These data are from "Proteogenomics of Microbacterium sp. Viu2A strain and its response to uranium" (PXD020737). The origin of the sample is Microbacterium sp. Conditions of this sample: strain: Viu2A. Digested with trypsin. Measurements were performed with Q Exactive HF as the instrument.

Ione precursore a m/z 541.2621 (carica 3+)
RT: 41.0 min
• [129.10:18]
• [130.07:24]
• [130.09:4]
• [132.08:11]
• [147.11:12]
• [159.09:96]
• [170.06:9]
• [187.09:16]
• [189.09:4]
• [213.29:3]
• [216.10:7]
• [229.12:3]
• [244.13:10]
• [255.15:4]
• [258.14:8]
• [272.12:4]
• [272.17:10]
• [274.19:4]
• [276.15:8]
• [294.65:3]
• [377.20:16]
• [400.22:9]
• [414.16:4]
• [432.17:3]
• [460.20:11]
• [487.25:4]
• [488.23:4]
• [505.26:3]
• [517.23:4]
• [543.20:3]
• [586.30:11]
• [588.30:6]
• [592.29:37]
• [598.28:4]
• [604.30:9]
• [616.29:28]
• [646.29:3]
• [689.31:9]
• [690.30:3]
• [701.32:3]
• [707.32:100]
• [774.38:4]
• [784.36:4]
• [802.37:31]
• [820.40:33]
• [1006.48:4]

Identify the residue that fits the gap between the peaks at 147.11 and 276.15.
Observed 129.04, residue mass 129.04, matched to glutamate (E).

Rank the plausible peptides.
- TDKDGVWIDSQTEK 0.99

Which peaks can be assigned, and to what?
| m/z | ion |
|---|---|
| 147.11 | y1 |
| 276.15 | y2 |
| 377.20 | y3 |
| 505.26 | y4 |
| 592.29 | y5 |
| 707.32 | y6 |
| 820.40 | y7 |
| 1006.48 | y8 |
| 460.20 | b4 |
| 517.23 | b5 |
| 616.29 | b6 |
| 802.37 | b7 |
| 129.10 | y1-H2O |
| 130.09 | y1-NH3 |
| 258.14 | y2-H2O |
| 487.25 | y4-H2O |
| 488.23 | y4-NH3 |
| 244.13 | y4-H2O²⁺ |
| 689.31 | y6-H2O |
| 598.28 | b6-H2O |
| 784.36 | b7-H2O |
| 189.09 | a2 |
| 588.30 | a6 |
| 774.38 | a7 |
| 216.10 | internal SQ |
| 229.12 | internal ID |
| 272.12 | internal DGV |
| 400.22 | internal KDGV |
| 432.17 | internal DSQT |
| 159.09 | imm(W) |

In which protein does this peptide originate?
Uncharacterized protein (F6W70_09220, A0A4Y4B7N7, Microbacterium maritypicum), residues 68 to 81.

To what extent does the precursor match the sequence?
The theoretical value, m/z 541.2617, yields a relative error of +0.8 ppm.

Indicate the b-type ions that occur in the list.
b4, b5, b6 and b7.

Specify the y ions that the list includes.
y1, y2, y3, y4, y5, y6, y7 and y8.